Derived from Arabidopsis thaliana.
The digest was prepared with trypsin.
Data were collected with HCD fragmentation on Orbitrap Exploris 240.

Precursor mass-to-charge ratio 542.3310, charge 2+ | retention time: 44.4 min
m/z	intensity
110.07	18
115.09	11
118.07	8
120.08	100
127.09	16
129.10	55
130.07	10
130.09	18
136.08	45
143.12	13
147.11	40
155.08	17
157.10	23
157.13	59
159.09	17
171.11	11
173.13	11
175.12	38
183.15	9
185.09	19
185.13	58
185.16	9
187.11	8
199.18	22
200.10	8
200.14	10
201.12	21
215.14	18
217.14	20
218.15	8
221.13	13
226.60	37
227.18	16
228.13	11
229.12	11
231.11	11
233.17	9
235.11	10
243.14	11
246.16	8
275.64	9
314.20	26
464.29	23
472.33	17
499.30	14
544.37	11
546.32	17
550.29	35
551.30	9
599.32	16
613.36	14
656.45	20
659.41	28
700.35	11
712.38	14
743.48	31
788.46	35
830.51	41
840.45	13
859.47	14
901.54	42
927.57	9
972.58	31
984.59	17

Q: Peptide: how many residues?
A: 11 residues in total.

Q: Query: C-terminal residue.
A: Residue: arginine (R).

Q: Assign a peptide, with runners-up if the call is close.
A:
* VGPSSLALLAR (confident, 99%)

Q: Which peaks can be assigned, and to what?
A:
129.10: a2
157.10: b2
175.12: y1
246.16: y2
464.29: y9 2+
472.33: y4
656.45: y6
743.48: y7
830.51: y8
927.57: y9
984.59: y10

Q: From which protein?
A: Protein translocase subunit SECA2, chloroplastic (SECA2, D8WUA4), residues 610 to 620 (shared; other genes: 3).